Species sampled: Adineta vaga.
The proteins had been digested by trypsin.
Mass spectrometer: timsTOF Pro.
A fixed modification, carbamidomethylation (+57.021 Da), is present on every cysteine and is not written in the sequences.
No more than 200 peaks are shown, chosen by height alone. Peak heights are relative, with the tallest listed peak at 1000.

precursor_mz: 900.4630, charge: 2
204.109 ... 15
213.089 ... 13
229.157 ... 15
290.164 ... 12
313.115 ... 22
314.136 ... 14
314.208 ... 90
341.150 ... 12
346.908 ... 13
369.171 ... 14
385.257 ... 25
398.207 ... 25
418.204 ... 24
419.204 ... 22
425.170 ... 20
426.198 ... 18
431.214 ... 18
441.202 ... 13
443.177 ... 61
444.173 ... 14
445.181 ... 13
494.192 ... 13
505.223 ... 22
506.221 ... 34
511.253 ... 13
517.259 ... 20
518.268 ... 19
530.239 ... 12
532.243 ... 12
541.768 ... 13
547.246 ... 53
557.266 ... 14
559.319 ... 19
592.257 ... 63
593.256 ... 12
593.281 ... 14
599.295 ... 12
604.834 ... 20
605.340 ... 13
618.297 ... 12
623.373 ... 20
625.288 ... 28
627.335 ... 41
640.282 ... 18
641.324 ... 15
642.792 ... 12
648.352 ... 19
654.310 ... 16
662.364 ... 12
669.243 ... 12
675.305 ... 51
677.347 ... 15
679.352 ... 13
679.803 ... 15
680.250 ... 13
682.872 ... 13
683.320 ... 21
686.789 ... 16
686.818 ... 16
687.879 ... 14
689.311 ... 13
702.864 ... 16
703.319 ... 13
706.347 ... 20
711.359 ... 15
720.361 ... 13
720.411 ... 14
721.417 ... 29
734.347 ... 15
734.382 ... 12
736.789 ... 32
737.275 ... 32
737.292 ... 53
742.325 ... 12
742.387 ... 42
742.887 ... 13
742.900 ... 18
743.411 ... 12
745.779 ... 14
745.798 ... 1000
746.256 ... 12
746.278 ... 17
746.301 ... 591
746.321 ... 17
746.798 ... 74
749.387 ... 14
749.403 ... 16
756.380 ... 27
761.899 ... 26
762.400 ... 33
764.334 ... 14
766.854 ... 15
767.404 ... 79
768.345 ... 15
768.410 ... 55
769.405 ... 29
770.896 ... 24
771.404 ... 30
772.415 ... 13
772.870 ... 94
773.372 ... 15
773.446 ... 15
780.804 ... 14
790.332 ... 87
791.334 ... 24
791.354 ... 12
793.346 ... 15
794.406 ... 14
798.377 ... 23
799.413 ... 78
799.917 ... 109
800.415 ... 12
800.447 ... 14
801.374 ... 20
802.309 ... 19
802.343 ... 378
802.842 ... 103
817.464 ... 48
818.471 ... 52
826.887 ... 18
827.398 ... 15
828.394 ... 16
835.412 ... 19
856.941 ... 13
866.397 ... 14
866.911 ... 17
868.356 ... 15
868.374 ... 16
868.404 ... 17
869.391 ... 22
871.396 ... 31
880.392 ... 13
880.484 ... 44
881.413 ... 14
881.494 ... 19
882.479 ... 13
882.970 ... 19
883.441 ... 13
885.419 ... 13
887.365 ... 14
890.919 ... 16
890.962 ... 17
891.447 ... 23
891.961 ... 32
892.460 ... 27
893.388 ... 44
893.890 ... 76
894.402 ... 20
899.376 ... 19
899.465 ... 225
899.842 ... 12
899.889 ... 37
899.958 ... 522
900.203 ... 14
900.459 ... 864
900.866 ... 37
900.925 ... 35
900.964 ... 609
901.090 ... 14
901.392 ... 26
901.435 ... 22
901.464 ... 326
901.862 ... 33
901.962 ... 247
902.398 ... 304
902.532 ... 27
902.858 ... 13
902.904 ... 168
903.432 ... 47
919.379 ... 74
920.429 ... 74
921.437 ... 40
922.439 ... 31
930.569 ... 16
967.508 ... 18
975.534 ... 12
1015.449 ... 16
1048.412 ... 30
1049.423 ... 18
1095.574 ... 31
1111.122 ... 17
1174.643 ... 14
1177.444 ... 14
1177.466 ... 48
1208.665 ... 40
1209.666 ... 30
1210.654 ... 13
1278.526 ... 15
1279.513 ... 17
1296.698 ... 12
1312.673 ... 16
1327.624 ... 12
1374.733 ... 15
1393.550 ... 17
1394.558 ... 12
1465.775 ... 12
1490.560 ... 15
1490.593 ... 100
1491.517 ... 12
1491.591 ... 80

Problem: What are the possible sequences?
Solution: KTTADHIISQISSTGGPS, 0.99

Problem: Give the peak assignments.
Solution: 505.223 y6+, 517.259 b5+, 592.257 y7+, 593.256 y7+ M+1, 604.834 b11++, 605.340 b11++ M+1, 648.352 b12++, 654.310 b6+, 682.872 b13-H2O++, 742.387 b14++, 742.887 b14++ M+1, 749.403 b7-H2O+, 761.899 b15-H2O++, 762.400 b15-NH3++, 767.404 b7+, 768.410 b7+ M+1, 770.896 b15++, 771.404 b15++ M+1, 799.413 b16++, 799.917 b16++ M+1, 800.415 b16++ M+2, 880.484 b8+, 881.494 b8+ M+1, 891.447 parent-H2O++, 891.961 parent-NH3++, 892.460 parent-NH3++ M+1, 900.459 parent++, 900.964 parent++ M+1, 920.429 y10+, 921.437 y10+ M+1, 922.439 y10+ M+2, 967.508 b9+, 1095.574 b10+, 1208.665 b11+, 1209.666 b11+ M+1, 1465.775 b14-H2O+

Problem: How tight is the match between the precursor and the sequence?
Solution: Referenced to the computed m/z of 900.4603, the error is +3.0 ppm.

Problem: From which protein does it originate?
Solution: BZIP domain-containing protein (EDS130_LOCUS1115, A0A813N0M7, Adineta ricciae), residues 98 to 115; it is shared, with other genes numbering 2.